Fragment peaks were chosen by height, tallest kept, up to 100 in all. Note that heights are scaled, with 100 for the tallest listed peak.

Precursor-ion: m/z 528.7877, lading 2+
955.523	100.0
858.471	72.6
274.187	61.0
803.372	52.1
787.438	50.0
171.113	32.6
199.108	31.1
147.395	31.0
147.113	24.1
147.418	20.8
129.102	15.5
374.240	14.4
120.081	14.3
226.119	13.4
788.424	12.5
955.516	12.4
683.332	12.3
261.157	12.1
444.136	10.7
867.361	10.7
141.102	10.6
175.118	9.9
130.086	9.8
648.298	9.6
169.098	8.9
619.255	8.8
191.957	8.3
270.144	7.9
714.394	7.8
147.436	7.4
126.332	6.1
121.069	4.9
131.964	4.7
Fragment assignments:
| m/z | ion |
|---|---|
| 147.113 | y1 |
| 261.157 | y2 |
| 374.240 | y3 |
| 787.438 | y7 |
| 858.471 | y8 |
| 955.523 | y9 |
| 199.108 | b2 |
| 270.144 | b3 |
| 683.332 | b7 |
| 129.102 | y1-H2O |
| 130.086 | y1-NH3 |
| 171.113 | a2 |
| 141.102 | int PA-CO |
| 169.098 | int PA |
| 226.119 | int PAG |
Possible peptides:
#1 TPAGQEVLNK: 99%
PTMs: none | Elemental formula: C45H77N13O16 | Calculated mass: 1055.5611 Da | Error: -0.3 ppm | Share of listed intensity explained: 59% | Bonds covered: 6 of 9 | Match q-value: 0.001 | Protein match: Lysosomal Pro-X carboxypeptidase (LOC113501510, A0A7E5WDH8) | Position in protein: 221-230 | Precursor neutral mass: 1055.561 Da

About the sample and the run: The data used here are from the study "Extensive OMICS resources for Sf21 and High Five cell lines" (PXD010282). Species in the dataset: Spodoptera frugiperda and Trichoplusia ni. The sample: strain: High Five; material: cells; extract: tryptic peptides, high pH reversed-phase prefractionated; method: MaxQuant Andromeda peak list, HCD FTMS. Protease: trypsin. Fragment peaks have been charge-reduced to 1+ wherever their charge could be determined.